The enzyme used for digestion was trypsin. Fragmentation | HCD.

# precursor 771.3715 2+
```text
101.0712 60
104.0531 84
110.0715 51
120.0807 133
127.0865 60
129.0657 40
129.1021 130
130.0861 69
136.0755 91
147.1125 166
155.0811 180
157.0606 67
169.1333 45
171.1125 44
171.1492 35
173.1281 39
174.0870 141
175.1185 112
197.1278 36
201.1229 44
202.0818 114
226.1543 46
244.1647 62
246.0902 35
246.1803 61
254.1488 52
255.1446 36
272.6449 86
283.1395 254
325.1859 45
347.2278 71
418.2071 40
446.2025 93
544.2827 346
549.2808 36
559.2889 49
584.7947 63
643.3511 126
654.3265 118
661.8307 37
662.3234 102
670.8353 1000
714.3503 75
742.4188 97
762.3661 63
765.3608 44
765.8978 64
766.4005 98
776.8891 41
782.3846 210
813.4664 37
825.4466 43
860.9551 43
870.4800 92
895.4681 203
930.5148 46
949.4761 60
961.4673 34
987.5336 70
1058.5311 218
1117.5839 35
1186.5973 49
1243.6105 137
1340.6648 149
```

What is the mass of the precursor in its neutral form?
Using (m/z − 1.00728) × 2, the mass is 1540.728 Da.

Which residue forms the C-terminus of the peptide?
K (lysine).

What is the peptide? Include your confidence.
NSPGQYIQC[Carbamidomethyl]FTVK
Certainty: secure

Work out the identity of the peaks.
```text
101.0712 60 imm. Q
104.0531 84 unknown
110.0715 51 unknown
120.0807 133 imm. F
127.0865 60 int. PG-CO
129.0657 40 unknown
129.1021 130 y1-H2O+
130.0861 69 y1-NH3+
136.0755 91 imm. Y
147.1125 166 y1+
155.0811 180 int. PG
157.0606 67 unknown
169.1333 45 unknown
171.1125 44 unknown
171.1492 35 unknown
173.1281 39 int. TV-CO
174.0870 141 a2+
175.1185 112 unknown
197.1278 36 unknown
201.1229 44 int. TV
202.0818 114 b2+
226.1543 46 unknown
244.1647 62 unknown
246.0902 35 unknown
246.1803 61 y2+
254.1488 52 unknown
255.1446 36 unknown
272.6449 86 unknown
283.1395 254 int. PGQ
325.1859 45 unknown
347.2278 71 y3+
418.2071 40 unknown
446.2025 93 int. PGQY
544.2827 346 unknown
549.2808 36 unknown
559.2889 49 int. PGQYI
584.7947 63 y9-H2O++
643.3511 126 unknown
654.3265 118 y5+
661.8307 37 y11-H2O++
662.3234 102 y11-NH3++
670.8353 1000 y11++
714.3503 75 y12++
742.4188 97 unknown
762.3661 63 parent-H2O++
765.3608 44 y6-NH3+
765.8978 64 unknown
766.4005 98 unknown
776.8891 41 unknown
782.3846 210 y6+
813.4664 37 unknown
825.4466 43 unknown
860.9551 43 unknown
870.4800 92 unknown
895.4681 203 y7+
930.5148 46 unknown
949.4761 60 unknown
961.4673 34 unknown
987.5336 70 unknown
1058.5311 218 y8+
1117.5839 35 unknown
1186.5973 49 y9+
1243.6105 137 y10+
1340.6648 149 y11+
```